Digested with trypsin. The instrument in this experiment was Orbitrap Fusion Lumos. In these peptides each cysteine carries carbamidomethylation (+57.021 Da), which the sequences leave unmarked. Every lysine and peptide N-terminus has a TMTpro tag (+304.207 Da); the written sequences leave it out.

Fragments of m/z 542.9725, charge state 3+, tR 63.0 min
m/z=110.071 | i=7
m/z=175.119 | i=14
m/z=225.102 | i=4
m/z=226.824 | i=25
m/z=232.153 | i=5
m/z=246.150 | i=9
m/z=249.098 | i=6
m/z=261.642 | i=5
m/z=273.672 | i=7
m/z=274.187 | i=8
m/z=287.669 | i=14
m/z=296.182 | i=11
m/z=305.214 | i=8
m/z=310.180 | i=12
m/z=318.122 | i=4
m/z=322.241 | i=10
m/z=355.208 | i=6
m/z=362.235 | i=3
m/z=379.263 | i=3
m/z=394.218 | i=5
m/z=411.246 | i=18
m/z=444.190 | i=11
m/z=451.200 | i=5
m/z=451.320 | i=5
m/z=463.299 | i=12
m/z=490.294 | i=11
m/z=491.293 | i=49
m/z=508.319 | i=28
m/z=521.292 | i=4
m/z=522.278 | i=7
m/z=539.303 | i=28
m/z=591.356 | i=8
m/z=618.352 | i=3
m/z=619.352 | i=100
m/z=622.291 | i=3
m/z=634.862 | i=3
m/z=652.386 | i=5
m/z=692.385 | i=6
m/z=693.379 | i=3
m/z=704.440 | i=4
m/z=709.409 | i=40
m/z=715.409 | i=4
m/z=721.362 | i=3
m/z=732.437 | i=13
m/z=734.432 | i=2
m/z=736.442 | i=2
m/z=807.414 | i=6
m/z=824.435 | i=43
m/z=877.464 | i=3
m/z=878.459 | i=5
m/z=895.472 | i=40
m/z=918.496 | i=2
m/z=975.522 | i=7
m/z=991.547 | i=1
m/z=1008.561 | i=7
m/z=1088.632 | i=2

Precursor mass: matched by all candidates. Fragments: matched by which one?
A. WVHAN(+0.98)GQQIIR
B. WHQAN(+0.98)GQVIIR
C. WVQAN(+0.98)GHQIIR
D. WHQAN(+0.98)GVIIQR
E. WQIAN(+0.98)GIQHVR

E, WQIAN(+0.98)GIQHVR.

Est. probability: 0.99
Marked peaks: 175.119 y(1); 274.187 y(2); 411.246 y(3); 539.303 y(4); 652.386 y(5); 709.409 y(6); 355.208 y(6)^2+; 824.435 y(7); 895.472 y(8); 1008.561 y(9); 491.293 b(1); 619.352 b(2); 732.437 b(3); 918.496 b(5); 975.522 b(6); 394.218 y(3)-NH3; 521.292 y(4)-H2O; 522.278 y(4)-NH3; 261.642 y(4)-NH3^2+; 692.385 y(6)-NH3; 807.414 y(7)-NH3; 715.409 b(3)-NH3; 463.299 a(1); 591.356 a(2); 704.440 a(3); 110.071 imm. H; 305.214 cleaved tag